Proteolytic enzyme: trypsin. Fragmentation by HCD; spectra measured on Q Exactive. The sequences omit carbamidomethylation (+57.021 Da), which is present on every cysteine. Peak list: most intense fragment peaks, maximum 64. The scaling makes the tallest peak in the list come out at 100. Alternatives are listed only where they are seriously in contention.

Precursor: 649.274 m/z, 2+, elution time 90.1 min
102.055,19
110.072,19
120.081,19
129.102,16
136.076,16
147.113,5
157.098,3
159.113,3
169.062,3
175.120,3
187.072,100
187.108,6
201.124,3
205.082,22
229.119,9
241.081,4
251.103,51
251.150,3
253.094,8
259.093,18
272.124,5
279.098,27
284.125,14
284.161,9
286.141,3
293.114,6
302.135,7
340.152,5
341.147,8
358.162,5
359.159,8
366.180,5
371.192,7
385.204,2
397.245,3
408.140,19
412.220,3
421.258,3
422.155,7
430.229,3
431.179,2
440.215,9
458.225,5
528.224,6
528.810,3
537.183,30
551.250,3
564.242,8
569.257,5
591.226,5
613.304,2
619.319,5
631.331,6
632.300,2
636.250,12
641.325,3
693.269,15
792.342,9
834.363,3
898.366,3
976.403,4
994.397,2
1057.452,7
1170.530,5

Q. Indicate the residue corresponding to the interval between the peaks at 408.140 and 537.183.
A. That is a gap of 129.043, so it matches glutamate (E) (residue mass 129.043).

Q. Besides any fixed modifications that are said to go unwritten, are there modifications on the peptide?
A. The answer is no.

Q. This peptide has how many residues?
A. 12 amino acid residues.

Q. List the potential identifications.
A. DYEEVGVDSVEG
Certainty: 99%
Other contenders: none found

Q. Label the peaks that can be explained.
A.
102.055  imm(E)
129.102  VG-CO internal
136.076  imm(Y)
157.098  VG internal
159.113  SV-CO internal
187.072  y2-H2O
187.108  SV internal
201.124  EV-CO internal
205.082  y2
229.119  EV internal
241.081  EE-H2O internal
251.103  a2
259.093  EE internal
272.124  GVD internal
279.098  b2
284.125  VDS-H2O internal
286.141  y3-H2O
293.114  YE internal
302.135  VDS internal
340.152  EEV-H2O internal
358.162  EEV internal
359.159  GVDS internal
371.192  VGVD internal
408.140  b3
422.155  YEE internal
431.179  DSVE internal
537.183  b4
636.250  b5
693.269  b6
792.342  b7
994.397  b9

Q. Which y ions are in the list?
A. y2.

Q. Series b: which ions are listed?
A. b2, b3, b4, b5, b6, b7 and b9.

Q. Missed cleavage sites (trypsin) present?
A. Count: 0.

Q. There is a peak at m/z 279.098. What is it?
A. At m/z 279.098: b2, corresponding to the first 2 residues (DY), charge 1+.